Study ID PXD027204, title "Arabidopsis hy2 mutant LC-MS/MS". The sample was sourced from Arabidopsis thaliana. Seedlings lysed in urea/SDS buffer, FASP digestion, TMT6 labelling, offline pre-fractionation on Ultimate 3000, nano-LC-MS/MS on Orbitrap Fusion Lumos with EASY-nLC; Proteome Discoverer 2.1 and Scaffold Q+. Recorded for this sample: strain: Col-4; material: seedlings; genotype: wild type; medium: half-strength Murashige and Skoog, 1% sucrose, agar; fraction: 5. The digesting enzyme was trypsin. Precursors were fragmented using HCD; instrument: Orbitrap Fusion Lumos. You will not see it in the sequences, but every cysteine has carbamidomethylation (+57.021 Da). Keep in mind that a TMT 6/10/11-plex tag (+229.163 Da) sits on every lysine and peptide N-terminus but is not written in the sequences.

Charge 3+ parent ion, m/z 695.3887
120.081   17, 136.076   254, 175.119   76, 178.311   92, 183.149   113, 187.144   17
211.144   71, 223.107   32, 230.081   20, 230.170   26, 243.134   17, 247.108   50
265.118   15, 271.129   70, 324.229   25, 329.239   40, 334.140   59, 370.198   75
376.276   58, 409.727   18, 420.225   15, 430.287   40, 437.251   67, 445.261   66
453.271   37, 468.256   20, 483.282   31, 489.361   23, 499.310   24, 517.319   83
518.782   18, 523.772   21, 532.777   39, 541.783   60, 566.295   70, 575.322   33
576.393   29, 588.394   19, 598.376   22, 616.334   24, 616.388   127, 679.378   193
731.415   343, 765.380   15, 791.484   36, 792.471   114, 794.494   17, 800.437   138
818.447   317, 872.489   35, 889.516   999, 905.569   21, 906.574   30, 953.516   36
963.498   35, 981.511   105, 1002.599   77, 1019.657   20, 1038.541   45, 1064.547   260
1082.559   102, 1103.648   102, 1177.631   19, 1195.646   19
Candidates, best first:
1. VTSVN(+0.98)SYTLPILEYVR (prob. 0.99)
Modified residues: deamidation on N5; Monoisotopic mass: 2083.1404 Da; Precursor mass error: +1.8 ppm; Share of listed intensity explained: 80%; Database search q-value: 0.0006; Measured neutral mass: 2083.144 Da
Peak assignments: 175.119 (y(1)) | 437.251 (y(3)) | 566.295 (y(4)) | 679.378 (y(5)) | 889.516 (y(7)) | 445.261 (y(7)++) | 1002.599 (y(8)) | 1103.648 (y(9)) | 329.239 (b(1)) | 430.287 (b(2)) | 517.319 (b(3)) | 616.388 (b(4)) | 731.415 (b(5)) | 818.447 (b(6)) | 981.511 (b(7)) | 1082.559 (b(8)) | 1195.646 (b(9)) | 420.225 (y(3)-NH3) | 872.489 (y(7)-NH3) | 499.310 (b(3)-H2O) | 598.376 (b(4)-H2O) | 800.437 (b(6)-H2O) | 963.498 (b(7)-H2O) | 1064.547 (b(8)-H2O) | 1177.631 (b(9)-H2O) | 588.394 (a(4)) | 953.516 (a(7)) | 183.149 (int LP-CO) | 211.144 (int LP) | 243.134 (int LE) | 247.108 (int YT-H2O) | 265.118 (int YT) | 324.229 (int LPI) | 453.271 (int PILE) | 616.334 (int PILEY) | 136.076 (immonium Y) | 230.170 (whole tag)